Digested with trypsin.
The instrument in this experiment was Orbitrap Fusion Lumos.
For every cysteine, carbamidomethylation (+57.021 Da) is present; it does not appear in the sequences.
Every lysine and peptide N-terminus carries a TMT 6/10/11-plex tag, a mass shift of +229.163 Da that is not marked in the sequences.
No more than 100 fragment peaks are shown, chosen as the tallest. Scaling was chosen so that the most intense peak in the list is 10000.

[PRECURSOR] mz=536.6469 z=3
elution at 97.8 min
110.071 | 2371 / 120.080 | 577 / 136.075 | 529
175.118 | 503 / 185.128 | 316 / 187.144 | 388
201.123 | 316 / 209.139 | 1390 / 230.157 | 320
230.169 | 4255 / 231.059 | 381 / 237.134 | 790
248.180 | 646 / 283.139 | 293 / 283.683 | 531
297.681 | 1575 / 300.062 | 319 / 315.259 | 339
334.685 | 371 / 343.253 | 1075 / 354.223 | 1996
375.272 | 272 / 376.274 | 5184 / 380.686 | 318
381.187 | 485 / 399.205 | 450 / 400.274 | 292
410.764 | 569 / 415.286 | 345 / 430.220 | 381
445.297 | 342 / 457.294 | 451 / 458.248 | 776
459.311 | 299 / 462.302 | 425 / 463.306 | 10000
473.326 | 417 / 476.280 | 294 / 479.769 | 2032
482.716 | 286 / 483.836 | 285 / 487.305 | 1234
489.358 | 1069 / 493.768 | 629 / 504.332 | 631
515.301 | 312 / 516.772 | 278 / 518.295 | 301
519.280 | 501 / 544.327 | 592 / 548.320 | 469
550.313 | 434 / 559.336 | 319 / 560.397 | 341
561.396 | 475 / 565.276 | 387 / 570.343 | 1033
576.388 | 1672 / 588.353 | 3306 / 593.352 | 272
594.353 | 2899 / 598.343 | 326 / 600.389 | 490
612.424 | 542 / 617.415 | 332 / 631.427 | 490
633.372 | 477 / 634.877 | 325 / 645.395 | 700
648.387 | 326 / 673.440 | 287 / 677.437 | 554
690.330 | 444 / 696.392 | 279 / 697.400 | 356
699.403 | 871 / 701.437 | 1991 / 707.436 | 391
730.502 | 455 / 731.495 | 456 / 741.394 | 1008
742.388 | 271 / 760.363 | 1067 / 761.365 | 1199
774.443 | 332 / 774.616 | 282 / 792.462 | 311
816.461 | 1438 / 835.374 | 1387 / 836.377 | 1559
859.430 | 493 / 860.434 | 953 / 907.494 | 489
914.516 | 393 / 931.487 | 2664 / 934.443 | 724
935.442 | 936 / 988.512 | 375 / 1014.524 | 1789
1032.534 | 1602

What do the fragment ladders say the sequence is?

The uncharged mass of the precursor at m/z 536.6469 (3+) is 1606.919 Da.

y series, read from the C-terminus, starting from water plus a proton (19.018):
y1 376.274: +357.256 = K(+229.16)
y2 463.306: +87.032 = S
y3 576.388: +113.082 = L/I
y4 677.437: +101.049 = T
y5 792.462: +115.025 = D
y6 907.494: +115.032 = D
Whole peptide (MH+) minus the last y ion: 700.43 = a stretch of undetermined residues

b-ion series, N-terminus onward, starting at 1.007 (a proton):
b1 343.253: +342.246 = L/I with the terminal +229.16
b2 400.274: +57.021 = G
b3 487.305: +87.031 = S
b4 588.353: +101.048 = T
b5 701.437: +113.084 = L/I
b6 816.461: +115.024 = D
b7 931.487: +115.026 = D
b8 1032.534: +101.047 = T
How far from the last b ion to MH+ minus water? 557.38 = a stretch of undetermined residues

Spectrum assigned to IGSTIDDTISK (calc. 1606.918 Da). Caveat: nothing in these steps tells L from I.

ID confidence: very strong
Fragment ions: 463.306 y2, 376.274 y1, 230.169 tag ion, 588.353 b4, 931.487 b7, 701.437 b5, 1014.524 b8-18, 576.388 y3, 1032.534 b8, 816.461 b6, 487.305 b3, 343.253 b1, 570.343 b4-18, 677.437 y4, 907.494 y6, 231.059 int DD, 445.297 y2-18, 315.259 a1, 201.123 int IS, 792.462 y5, 459.311 a3, 400.274 b2, 673.440 a5